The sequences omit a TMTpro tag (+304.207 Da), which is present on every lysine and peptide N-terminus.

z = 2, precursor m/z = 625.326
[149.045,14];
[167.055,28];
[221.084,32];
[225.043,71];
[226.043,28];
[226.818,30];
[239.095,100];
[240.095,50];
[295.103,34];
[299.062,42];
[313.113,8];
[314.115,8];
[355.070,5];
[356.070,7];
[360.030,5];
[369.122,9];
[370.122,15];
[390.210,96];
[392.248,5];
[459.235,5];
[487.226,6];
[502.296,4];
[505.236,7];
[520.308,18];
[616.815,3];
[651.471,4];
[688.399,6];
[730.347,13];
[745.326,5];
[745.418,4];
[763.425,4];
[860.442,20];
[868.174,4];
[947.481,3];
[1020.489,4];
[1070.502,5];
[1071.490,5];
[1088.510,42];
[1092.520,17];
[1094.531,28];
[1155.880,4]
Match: SQPAGN[+0.9840]SGAR (prob. 0.99)
Mods: deamidation on N6
Formula: C44[13C]7H85N15[15N]2O19
Calculated mass: 1248.6383 Da
Cleavages seen: 6 of 9
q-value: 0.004
From protein: Superoxide dismutase [Cu-Zn] (sodC, Q6MR06)
Protein positions: 171-180
Observed mass: 1248.637 Da
Stretches of unproven order: P3-A4, G8-R10
Fragment assignments:
* 390.210 = y4
* 860.442 = b6
* 520.308 = b2
* 730.347 = y8
* 505.236 = y5
* 487.226 = y5-H2O
* 688.399 = b4
* 392.248 = b1
* 502.296 = b2-H2O
* 745.418 = b5
* 616.815 = precursor-NH3(2+)
* 947.481 = b7

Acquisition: Peptides were produced with trypsin as the protease. MS used: Orbitrap Fusion Lumos.